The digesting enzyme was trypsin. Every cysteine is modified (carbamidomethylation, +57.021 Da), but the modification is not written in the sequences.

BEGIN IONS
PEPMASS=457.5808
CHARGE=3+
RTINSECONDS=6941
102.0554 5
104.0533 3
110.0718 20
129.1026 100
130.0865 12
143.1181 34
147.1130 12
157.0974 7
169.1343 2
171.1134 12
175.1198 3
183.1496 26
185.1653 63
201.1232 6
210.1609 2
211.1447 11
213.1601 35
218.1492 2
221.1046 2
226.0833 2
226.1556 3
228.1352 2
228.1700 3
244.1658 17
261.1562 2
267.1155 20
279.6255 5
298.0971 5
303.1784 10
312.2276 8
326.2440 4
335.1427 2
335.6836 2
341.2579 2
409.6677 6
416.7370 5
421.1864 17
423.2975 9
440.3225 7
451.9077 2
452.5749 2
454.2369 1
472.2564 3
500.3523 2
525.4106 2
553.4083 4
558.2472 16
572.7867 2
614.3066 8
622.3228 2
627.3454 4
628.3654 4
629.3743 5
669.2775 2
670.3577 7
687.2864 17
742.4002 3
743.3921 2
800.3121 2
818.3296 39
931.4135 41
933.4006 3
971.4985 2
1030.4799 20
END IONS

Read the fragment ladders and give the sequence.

Converting the precursor at m/z 457.5808 (3+) to neutral mass gives 1369.721 Da.

Starting from water plus a proton (19.018), the y series reads from the C-terminus:
y1 147.1130: +128.0952 = K
y2 261.1562: +114.0432 = N
y3 421.1864: +160.0302 = C(+57.02)
y4 558.2472: +137.0608 = H
y5 687.2864: +129.0392 = E
y6 818.3296: +131.0432 = M
y7 931.4135: +113.0839 = L/I
y8 1030.4799: +99.0664 = V
What is left from the last y ion to MH+: 340.25 = an unread stretch

Take a proton (1.007) as the start and read the b series from the N-terminus:
b2 228.1700: +227.1627 = a mass that would fit K + V
b3 341.2579: +113.0879 = L/I
b4 440.3225: +99.0646 = V
b5 553.4083: +113.0858 = L/I

Together the steps give [gap 227.1627]LVLMEHCNK, with each open stretch written as its mass. I and L are not distinguished.

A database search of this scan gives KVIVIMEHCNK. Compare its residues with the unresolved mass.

Gap 227.1627 -> KV (227.163)
Calculated mass 1369.721 Da; observed 1369.721 Da.

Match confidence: 99%
Interpreted peaks:
imm(E): 102.0554
imm(M): 104.0533
imm(H): 110.0718
y1-H2O+: 129.1026
y1-NH3+: 130.0865
y1+: 147.1130
b2-H2O+: 210.1609
b2-NH3+: 211.1447
b2+: 228.1700
y2+: 261.1562
y4++: 279.6255
int(VIV): 312.2276
int(IVI): 326.2440
y5-H2O++: 335.1427
b3+: 341.2579
y6++: 409.6677
y3+: 421.1864
b4-NH3+: 423.2975
b4+: 440.3225
precursor-NH3+++: 451.9077
a5+: 525.4106
b5+: 553.4083
y4+: 558.2472
y5-H2O+: 669.2775
y5+: 687.2864
y6-H2O+: 800.3121
y6+: 818.3296
y7+: 931.4135
y8+: 1030.4799